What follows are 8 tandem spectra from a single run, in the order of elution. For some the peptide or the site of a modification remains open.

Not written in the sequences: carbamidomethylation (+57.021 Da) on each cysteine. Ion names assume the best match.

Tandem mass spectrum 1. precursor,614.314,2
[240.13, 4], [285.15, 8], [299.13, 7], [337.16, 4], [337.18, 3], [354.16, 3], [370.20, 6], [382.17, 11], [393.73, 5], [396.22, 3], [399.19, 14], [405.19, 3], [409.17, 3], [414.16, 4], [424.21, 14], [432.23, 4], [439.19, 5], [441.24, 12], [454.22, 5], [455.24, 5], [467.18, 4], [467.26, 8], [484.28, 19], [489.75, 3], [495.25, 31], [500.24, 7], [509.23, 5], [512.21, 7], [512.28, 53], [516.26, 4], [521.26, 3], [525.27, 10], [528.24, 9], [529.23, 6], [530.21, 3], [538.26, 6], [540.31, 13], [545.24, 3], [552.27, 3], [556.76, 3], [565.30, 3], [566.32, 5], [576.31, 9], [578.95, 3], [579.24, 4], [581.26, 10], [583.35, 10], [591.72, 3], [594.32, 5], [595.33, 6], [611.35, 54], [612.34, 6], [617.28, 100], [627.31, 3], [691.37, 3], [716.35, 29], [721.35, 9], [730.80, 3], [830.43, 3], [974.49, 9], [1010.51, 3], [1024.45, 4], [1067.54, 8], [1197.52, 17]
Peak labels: y7+ = 617.28; y8+ +V = 716.35; b4+ = 285.15; b5+ +N = 399.19; b6+ +I = 512.28; b7+ +V = 611.35; b11+ = 1010.51; b12+ +G = 1067.54; b5-NH3+ = 382.17; b6-NH3+ = 495.25; b7-NH3+ = 594.32; b8-NH3+ = 691.37; a6+ = 484.28; a7+ = 583.35; internal-PNS = 299.13; internal-AANI = 370.20
Suggested sequence: AAAANIVPNSTGAA
Confidence: 0.90
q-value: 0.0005

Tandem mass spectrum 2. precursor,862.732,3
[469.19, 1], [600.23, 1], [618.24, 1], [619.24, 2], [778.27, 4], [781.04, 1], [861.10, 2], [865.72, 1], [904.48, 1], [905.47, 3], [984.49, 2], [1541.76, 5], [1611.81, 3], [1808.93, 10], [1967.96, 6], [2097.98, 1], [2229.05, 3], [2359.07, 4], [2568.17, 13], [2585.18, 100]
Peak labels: y16+ = 1611.81; y18++ +PV = 904.48; y19+ +C = 1967.96; y19++ = 984.49; b5+ = 618.24; b6+ +C = 778.27; b4-H2O+ = 469.19; b5-H2O+ = 600.23; prec+ = 2585.18; b5+ M+1 = 619.24
Suggested sequence: EVEEMCPVAQGVHHGAAPIPEEAK via the M+1 peak
Confidence: 0.60

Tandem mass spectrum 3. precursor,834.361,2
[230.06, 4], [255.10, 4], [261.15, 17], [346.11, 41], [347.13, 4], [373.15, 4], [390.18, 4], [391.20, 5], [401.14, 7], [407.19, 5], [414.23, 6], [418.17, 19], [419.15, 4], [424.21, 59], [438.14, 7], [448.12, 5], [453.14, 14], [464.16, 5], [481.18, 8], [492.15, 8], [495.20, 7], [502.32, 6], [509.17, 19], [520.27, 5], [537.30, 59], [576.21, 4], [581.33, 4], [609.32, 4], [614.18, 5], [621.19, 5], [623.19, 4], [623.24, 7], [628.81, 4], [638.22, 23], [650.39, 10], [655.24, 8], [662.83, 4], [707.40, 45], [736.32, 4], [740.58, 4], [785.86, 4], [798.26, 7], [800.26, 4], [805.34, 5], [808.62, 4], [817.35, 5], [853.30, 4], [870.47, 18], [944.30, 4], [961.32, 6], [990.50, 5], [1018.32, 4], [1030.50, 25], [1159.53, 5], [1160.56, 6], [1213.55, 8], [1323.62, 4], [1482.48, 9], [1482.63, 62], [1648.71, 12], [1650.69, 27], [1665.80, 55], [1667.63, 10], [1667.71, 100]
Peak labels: y2+ +NK = 261.15; y3+ +Y = 424.21; y4+ +I = 537.30; y5+ +I = 650.39; y6+ +G = 707.40; y7+ +Y = 870.47; y8+ +C = 1030.50; y9+ +E = 1159.53; y11+ +CY = 1482.63; b3+ +ANC = 346.11; b4+ +Y = 509.17; b5+ +E = 638.22; b6+ +C = 798.26; b7+ +Y = 961.32; b8+ +G = 1018.32; y3-NH3+ = 407.19; y4-NH3+ = 520.27; b4-NH3+ = 492.15; b5-NH3+ = 621.19; b7-NH3+ = 944.30; a4+ = 481.18; prec+ = 1667.71; internal-IYN = 391.20; internal-NCY = 438.14
Suggested sequence: ANCYECYGIIYNK
Confidence: 0.99
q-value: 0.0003

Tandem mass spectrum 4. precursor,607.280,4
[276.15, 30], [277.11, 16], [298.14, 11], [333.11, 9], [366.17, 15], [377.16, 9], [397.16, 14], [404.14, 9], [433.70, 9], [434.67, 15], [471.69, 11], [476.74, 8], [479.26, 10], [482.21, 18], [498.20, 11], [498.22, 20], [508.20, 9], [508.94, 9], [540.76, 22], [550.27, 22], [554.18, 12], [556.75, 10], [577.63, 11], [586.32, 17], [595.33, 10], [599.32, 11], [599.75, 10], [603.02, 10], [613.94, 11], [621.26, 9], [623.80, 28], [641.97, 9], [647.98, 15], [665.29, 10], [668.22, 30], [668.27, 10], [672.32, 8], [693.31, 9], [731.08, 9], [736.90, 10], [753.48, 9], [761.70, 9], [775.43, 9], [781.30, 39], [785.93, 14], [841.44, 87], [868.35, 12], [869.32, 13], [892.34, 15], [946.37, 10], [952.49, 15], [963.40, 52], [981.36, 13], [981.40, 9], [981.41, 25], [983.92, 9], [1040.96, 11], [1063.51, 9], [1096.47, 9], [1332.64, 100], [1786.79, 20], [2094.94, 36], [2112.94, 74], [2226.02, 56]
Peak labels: y2+ +EK = 276.15; y7+ = 841.44; y11+ = 1332.64; y18+ = 2112.94; y19+ +I = 2226.02; b9+ = 981.40; y8-NH3++ = 476.74; y9-H2O++ = 540.76; y15-NH3+ = 1786.79; y18-H2O+ = 2094.94; prec-NH3++++ = 603.02; internal-VEH = 366.17; internal-VEHL = 479.26
Suggested sequence: AEIGDHDENISFEQSVEHLEK
Confidence: 0.30

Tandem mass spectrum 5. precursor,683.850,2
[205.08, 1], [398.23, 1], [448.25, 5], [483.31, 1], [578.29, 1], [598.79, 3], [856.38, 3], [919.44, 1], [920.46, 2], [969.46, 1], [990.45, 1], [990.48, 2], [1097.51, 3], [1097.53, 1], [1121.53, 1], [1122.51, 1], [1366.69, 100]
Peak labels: y4+ = 448.25; y8+ = 856.38; y9+ +I = 969.46; y11+ +GA = 1097.53; y12++ +V = 598.79; b5+ = 398.23; b10+ = 919.44; b11+ +A = 990.48; b12+ +M = 1121.53; prec+ = 1366.69
Suggested sequence: GLVGAIEAADAMVK, carrying a sodium ion in place of a proton (+21.982 Da) at an undetermined site
Confidence: 0.40

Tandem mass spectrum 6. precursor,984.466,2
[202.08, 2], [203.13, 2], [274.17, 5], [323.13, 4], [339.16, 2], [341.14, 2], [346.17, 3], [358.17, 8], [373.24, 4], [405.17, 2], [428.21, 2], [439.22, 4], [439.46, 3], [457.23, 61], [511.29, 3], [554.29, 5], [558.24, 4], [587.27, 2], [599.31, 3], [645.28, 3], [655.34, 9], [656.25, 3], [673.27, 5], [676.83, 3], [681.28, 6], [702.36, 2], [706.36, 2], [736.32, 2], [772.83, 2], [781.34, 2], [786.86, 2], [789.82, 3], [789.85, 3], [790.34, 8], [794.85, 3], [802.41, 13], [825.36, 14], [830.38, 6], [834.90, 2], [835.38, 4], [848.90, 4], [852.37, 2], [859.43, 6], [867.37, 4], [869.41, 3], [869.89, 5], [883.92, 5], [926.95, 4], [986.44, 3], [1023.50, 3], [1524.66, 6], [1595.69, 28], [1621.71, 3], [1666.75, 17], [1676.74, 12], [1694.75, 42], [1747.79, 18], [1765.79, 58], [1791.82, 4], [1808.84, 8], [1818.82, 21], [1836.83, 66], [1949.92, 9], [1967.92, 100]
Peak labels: y3+ +AAI = 274.17; y4+ +V = 373.24; y18++ = 926.95; b3+ +DNK = 358.17; b4+ +V = 457.23; b5+ +P = 554.29; b6+ +T = 655.34; b7+ +F = 802.41; b8+ +G = 859.43; b14+ = 1524.66; b15+ +A = 1595.69; b16+ +V = 1694.75; b17+ +A = 1765.79; b18+ +A = 1836.83; b3-NH3+ = 341.14; b4-H2O+ = 439.22; b15-NH3++ = 789.85; b16-H2O+ = 1676.74; b17-H2O+ = 1747.79; b18-H2O+ = 1818.82; a2+ = 202.08; a18+ = 1808.84; prec+ = 1967.92; internal-PTF = 346.17; internal-PTFGYD = 681.28
Suggested sequence: DNKVPTFGYDANSDAVAAI
Confidence: 0.99
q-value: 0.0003

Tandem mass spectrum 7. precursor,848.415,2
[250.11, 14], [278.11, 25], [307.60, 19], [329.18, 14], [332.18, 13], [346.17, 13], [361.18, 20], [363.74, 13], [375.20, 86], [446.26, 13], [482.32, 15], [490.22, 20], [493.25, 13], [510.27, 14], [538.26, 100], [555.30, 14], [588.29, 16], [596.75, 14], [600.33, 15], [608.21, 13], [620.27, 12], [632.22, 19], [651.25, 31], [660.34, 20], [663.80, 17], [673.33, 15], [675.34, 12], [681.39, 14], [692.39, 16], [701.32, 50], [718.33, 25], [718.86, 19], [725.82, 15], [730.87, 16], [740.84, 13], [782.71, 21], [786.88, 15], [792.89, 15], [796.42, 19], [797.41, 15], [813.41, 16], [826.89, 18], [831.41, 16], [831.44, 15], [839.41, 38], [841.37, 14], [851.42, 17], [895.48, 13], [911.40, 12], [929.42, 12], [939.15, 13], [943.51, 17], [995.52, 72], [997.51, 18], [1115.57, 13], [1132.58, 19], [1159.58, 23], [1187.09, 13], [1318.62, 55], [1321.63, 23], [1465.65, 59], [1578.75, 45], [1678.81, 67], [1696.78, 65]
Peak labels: y6+ = 681.39; y7+ +D = 796.42; y10+ +GAA = 995.52; y12+ +YY = 1321.63; b3+ +LFN = 375.20; b4+ +Y = 538.26; b5+ +Y = 701.32; b13+ = 1465.65; b14+ +I = 1578.75; a4+ = 510.27; a5+ = 673.33; prec-H2O++ = 839.41
Suggested sequence: LFNYYGAADAEHIIV
Confidence: 0.99
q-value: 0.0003

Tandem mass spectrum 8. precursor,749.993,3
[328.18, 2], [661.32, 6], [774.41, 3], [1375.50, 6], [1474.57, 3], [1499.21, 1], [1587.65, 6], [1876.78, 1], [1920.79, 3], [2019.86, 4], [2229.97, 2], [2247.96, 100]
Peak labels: y6+ = 661.32; y7+ +I = 774.41; y17+ = 1920.79; y18+ +V = 2019.86; b3+ +VEV = 328.18; b12+ = 1375.50; b13+ +V = 1474.57; b14+ +I = 1587.65; prec+ = 2247.96
Suggested sequence: VEVTTPEDYMGDVIGDINSR with a potassium ion in place of a proton (+37.956 Da); the site is not settled
Confidence: 0.40

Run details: Proteins were cut into peptides with trypsin.